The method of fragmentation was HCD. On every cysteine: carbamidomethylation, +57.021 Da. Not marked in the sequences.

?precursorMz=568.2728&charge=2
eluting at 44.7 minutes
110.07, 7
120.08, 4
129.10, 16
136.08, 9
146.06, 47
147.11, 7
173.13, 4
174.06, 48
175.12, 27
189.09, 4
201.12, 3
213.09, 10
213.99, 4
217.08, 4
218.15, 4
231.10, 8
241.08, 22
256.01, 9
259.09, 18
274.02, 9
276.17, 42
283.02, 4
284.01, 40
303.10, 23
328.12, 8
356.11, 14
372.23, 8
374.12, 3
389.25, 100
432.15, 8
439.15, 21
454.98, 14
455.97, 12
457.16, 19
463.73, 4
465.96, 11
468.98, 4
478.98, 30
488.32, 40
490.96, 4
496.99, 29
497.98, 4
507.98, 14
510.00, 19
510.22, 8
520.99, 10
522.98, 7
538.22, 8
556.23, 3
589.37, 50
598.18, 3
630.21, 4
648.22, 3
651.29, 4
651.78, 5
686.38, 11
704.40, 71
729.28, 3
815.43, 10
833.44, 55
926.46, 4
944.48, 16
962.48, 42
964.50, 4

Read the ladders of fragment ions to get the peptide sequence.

The precursor m/z of 568.2728 at charge 2+ translates to a neutral mass of 1134.531 Da.

The y ions, taken from the C-terminus, build up from water plus a proton (19.018):
y1 175.12: +156.10 = R
y2 276.17: +101.05 = T
y3 389.25: +113.08 = L/I
y4 488.32: +99.07 = V
y5 589.37: +101.05 = T
y6 704.40: +115.03 = D
y7 833.44: +129.04 = E
y8 962.48: +129.04 = E
The whole peptide (MH+) lies 173.06 above the last y ion, matching M with the terminal +42.01

b series read N-terminus first; origin at a proton (1.007):
b1 174.06: +173.05 = M with the terminal +42.01
b2 303.10: +129.04 = E
b3 432.15: +129.05 = E
b5 648.22: +216.07 = maybe D + T, or E + S; order not shown

Peptide match [+42.0106]-MEEDTVLTR; calc. mass 1134.523 Da. The steps do not tell L from I, so the letters chosen there are not shown by the ladders.

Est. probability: 0.99
Labelled peaks: y3 at 389.25, y6 at 704.40, y7 at 833.44, y5 at 589.37, b1 at 174.06, a1 at 146.06, y2 at 276.17, y8 at 962.48, y4 at 488.32, y1 at 175.12, b2 at 303.10, internal EE-H2O at 241.08, internal EE at 259.09, y8-H2O at 944.48, internal EED-H2O at 356.11, y6-H2O at 686.38, y7-H2O at 815.43, y3-NH3 at 372.23, b3 at 432.15, internal EE-CO at 231.10, internal DT at 217.08, b5-H2O at 630.21, internal DT-CO at 189.09, internal TV-CO at 173.13, internal EED at 374.12, b5 at 648.22, b6-H2O at 729.28, internal TV at 201.12